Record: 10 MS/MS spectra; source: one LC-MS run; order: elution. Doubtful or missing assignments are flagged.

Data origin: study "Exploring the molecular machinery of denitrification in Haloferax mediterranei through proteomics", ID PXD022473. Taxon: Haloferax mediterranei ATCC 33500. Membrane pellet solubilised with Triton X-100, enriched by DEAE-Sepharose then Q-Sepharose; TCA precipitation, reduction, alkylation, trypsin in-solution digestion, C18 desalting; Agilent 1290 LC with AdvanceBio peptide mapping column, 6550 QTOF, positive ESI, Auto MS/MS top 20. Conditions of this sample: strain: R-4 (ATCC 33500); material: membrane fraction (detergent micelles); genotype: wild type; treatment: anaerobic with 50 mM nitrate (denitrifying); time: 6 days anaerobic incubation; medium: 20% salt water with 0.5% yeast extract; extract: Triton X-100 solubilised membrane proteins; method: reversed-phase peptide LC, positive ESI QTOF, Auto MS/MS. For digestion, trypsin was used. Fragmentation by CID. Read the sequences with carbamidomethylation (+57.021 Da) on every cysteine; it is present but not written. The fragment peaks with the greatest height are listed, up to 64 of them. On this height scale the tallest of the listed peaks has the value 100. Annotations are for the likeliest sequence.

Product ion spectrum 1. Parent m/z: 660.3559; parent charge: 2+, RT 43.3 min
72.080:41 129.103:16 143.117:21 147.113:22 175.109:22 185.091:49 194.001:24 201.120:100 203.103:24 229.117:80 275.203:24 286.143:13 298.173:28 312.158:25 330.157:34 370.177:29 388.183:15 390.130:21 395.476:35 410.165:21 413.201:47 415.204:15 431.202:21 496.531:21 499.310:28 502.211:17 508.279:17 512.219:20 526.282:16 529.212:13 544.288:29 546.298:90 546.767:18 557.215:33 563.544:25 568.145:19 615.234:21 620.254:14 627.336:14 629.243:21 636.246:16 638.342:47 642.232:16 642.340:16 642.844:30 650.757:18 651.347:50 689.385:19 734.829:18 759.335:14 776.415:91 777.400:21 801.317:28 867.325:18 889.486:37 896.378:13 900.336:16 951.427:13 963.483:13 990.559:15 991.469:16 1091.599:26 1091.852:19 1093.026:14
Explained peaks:
y1-18: 129.10
y1: 147.11
a2: 201.12
b2: 229.12
y2: 275.20
b3-18: 312.16
b4-18: 413.20
b5-18: 526.28
b5: 544.29
y10^2: 546.30
precursor-18^2: 651.35
y6: 689.39
y7: 776.42
y8: 889.49
y9: 990.56
y10: 1091.60
Top candidate: DITTLSGDELKK
P(correct): 99%

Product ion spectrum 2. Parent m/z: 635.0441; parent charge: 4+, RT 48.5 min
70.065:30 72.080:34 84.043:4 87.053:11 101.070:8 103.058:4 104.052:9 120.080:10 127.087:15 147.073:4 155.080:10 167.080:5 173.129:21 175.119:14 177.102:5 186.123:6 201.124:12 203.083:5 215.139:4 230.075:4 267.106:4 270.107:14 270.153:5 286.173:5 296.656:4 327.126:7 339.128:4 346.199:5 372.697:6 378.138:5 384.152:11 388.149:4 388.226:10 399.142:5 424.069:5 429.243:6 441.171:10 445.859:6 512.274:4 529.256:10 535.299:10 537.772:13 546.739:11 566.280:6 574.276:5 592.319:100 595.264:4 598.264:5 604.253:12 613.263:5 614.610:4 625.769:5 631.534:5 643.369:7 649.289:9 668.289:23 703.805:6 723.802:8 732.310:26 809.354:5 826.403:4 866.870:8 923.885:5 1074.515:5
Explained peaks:
immonium P: 70.07
immonium V: 72.08
immonium Q: 101.07
immonium M: 104.05
immonium F: 120.08
internal GP-28: 127.09
internal GP: 155.08
a2: 173.13
y1: 175.12
b2: 201.12
internal DN: 230.08
internal PGD: 270.11
y6^2: 346.20
internal PGDN: 384.15
y3: 388.23
b11^3: 445.86
y10-17^2: 529.26
y4: 535.30
y10^2: 537.77
b9^2: 546.74
y11^2: 566.28
y5: 592.32
b5: 598.26
b10^2: 604.25
b18^3: 649.29
b11^2: 668.29
b12^2: 703.81
b13-17^2: 723.80
b13^2: 732.31
b15^2: 809.35
b16^2: 866.87
b17^2: 923.89
y10: 1074.52
Top candidate: TVEMHHEEVDQAGPGDNVGFNVR
P(correct): 99%

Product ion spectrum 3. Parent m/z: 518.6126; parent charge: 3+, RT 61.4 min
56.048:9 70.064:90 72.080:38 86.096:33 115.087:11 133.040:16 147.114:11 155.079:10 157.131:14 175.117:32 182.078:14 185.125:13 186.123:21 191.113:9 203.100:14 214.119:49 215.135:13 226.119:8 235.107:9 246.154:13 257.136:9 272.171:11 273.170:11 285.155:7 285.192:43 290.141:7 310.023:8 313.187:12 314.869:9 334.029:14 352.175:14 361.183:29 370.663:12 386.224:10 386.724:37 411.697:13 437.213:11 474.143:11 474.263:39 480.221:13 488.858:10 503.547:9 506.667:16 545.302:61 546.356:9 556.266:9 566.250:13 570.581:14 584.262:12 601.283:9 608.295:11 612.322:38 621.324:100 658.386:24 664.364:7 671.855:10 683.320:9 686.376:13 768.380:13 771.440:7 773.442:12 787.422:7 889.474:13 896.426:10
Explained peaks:
immonium P: 70.06
immonium V: 72.08
immonium L/I: 86.10
internal PG: 155.08
y1: 175.12
a3: 186.12
b3: 214.12
internal PGA: 226.12
a4: 285.19
y2: 290.14
b4: 313.19
y3: 361.18
y4: 474.26
y5: 545.30
y13-18^2: 612.32
y13^2: 621.32
y6: 658.39
y7: 787.42
b11: 896.43
Top candidate: GGVVPGAGATEIAIADR
P(correct): 99%

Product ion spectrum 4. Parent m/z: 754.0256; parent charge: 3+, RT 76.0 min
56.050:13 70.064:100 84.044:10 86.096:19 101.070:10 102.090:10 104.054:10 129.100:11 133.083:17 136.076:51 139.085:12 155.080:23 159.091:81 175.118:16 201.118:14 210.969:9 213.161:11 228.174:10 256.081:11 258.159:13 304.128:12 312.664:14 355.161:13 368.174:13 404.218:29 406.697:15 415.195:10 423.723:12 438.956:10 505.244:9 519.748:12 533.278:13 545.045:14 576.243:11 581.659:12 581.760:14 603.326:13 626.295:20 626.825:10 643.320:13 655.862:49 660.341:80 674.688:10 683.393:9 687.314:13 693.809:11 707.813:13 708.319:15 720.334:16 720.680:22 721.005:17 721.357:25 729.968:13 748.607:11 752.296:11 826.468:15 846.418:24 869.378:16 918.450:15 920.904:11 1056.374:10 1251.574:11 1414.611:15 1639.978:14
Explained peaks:
immonium P: 70.06
immonium E-18: 84.04
immonium L/I: 86.10
immonium Q: 101.07
immonium M: 104.05
immonium Y: 136.08
immonium W: 159.09
y1: 175.12
b4-18: 355.16
internal MHV: 368.17
y3: 404.22
y7-17^2: 415.20
y8^2: 505.24
b11-18^2: 581.76
y5: 603.33
b12^2: 626.30
y6-17: 643.32
y6: 660.34
b13^2: 707.81
b13^2+i: 708.32
b7-18: 752.30
y7: 846.42
b8: 869.38
b12: 1251.57
b13: 1414.61
Top candidate: DSLGEMHVPVDAYWGAQTQR
P(correct): 90%

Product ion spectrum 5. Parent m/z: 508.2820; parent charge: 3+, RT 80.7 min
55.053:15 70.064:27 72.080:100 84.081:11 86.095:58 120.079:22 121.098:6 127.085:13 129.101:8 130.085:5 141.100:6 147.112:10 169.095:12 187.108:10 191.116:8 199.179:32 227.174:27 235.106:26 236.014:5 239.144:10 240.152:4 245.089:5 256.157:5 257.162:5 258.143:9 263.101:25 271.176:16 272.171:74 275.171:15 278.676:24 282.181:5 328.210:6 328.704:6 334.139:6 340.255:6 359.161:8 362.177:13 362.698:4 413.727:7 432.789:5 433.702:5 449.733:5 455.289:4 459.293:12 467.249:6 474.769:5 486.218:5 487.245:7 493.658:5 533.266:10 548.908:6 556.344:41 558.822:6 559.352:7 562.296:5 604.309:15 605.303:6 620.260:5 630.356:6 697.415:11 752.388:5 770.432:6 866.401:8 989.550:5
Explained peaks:
immonium P: 70.06
immonium L/I: 86.10
a2: 199.18
b2: 227.17
y2: 272.17
b3: 340.26
y8^2: 413.73
internal LLLD: 455.29
b6: 697.42
Top candidate: ILLLDEPTAGLDPR
P(correct): 75%

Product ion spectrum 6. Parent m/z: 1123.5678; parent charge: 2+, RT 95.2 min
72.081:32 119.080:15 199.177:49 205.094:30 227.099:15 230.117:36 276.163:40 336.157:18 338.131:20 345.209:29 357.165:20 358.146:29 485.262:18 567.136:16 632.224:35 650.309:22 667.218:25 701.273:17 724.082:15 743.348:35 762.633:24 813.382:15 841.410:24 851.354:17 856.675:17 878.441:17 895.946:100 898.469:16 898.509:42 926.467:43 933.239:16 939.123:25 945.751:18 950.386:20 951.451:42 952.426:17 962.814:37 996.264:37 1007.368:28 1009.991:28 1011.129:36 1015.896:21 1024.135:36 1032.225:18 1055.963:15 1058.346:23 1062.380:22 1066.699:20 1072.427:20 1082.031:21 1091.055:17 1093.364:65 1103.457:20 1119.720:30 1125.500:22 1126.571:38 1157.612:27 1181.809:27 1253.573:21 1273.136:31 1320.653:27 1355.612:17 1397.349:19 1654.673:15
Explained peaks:
immonium V: 72.08
y2: 276.16
b7: 813.38
y15^2: 895.95
a8: 898.47
b8: 926.47
y16-17^2: 951.45
y9: 1126.57
y11: 1320.65
Top candidate: VEVQPEMIGHYLGEFQLTR
P(correct): 90%

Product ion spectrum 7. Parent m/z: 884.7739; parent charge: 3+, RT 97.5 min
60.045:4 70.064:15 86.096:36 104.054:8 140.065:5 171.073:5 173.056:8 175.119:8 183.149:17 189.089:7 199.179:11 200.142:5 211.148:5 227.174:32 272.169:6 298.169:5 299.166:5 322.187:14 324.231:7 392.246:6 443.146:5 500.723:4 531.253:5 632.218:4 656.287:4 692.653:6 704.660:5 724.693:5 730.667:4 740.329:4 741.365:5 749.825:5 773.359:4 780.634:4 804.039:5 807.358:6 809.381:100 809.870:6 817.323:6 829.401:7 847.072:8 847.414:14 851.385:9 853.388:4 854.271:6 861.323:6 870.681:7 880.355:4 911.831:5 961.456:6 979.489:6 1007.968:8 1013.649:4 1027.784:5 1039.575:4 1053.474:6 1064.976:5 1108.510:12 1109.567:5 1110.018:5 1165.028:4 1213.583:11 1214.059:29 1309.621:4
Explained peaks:
immonium S: 60.05
immonium P: 70.06
immonium L/I: 86.10
y1: 175.12
a2: 199.18
b2: 227.17
y2: 322.19
b3: 324.23
internal PISDDQ: 656.29
y21^3: 809.38
y14^2: 829.40
y7: 851.39
y8-18: 961.46
y8: 979.49
y18^2: 1064.98
y19^2: 1108.51
y20^2: 1165.03
y21^2: 1213.58
Top candidate: ILPISDDQIDYAESIKEDLGDFR
P(correct): 90%

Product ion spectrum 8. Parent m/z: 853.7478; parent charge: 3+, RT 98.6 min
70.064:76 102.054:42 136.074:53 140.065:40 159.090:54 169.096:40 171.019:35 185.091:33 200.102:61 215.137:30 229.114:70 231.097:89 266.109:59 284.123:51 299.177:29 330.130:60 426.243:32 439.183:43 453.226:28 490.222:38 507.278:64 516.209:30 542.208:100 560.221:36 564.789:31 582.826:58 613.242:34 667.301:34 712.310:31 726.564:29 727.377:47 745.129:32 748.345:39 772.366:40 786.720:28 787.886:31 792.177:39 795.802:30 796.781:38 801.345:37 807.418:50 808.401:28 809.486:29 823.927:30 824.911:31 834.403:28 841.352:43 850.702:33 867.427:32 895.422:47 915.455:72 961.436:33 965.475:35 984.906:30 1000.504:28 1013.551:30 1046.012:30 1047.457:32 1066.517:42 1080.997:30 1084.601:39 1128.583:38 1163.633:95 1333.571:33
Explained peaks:
immonium P: 70.06
a1: 102.05
immonium Y: 136.07
immonium W: 159.09
b2: 231.10
b3-18: 284.12
internal AEE: 330.13
b5-18: 542.21
b5: 560.22
b6-18: 613.24
b7-18: 712.31
y13^2: 807.42
y7: 809.49
y15^2: 915.46
y17^2: 1000.50
y10: 1163.63
Top candidate: ETAEEAVTDWYTPEQIVAELHK
P(correct): 90%

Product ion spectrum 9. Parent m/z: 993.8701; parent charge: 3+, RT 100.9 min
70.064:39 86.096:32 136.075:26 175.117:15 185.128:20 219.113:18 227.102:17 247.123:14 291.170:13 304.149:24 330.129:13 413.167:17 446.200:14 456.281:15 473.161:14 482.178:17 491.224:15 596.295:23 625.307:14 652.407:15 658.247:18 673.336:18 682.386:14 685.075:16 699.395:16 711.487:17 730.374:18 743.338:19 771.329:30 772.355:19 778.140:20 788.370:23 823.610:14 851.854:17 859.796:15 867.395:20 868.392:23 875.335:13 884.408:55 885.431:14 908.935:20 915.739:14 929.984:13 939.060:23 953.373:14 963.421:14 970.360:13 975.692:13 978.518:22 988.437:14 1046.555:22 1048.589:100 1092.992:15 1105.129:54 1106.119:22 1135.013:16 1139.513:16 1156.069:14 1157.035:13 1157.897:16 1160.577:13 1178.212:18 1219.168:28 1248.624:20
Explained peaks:
immonium P: 70.06
immonium L/I: 86.10
internal PEDA: 413.17
b4: 473.16
b6: 658.25
y13^2: 682.39
y7-17: 699.40
a7: 743.34
b7: 771.33
b8-17: 867.40
b8: 884.41
b20^2: 1046.56
y21^2: 1048.59
y22^2: 1105.13
b12: 1248.62
Top candidate: MPEDANILPPAVPIASQIPHATGAAWALK
P(correct): 50%

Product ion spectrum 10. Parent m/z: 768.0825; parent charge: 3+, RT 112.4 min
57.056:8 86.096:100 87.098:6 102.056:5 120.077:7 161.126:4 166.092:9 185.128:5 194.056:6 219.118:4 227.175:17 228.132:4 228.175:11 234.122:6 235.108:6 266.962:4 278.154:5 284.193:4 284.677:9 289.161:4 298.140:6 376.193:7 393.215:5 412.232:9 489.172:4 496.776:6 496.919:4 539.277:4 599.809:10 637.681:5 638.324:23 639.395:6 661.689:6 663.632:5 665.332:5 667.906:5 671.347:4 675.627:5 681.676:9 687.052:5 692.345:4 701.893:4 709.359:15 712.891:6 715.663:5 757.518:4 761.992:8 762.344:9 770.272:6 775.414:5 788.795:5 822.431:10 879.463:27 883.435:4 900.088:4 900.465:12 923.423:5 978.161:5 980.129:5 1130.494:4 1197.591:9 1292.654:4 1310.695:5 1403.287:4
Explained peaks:
immonium L/I: 86.10
immonium L/I+i: 87.10
immonium E: 102.06
internal LA: 185.13
b2: 227.18
y2: 289.16
internal EPA: 298.14
y9^2: 496.78
y5: 638.32
y6-17: 692.35
y13^2: 701.89
y6: 709.36
y7: 822.43
y8: 879.46
b8-17: 883.44
b8: 900.47
b11: 1197.59
b12-18: 1292.65
b12: 1310.70
Top candidate: LLLSNTEEPAELLGLATTFNR
P(correct): 90%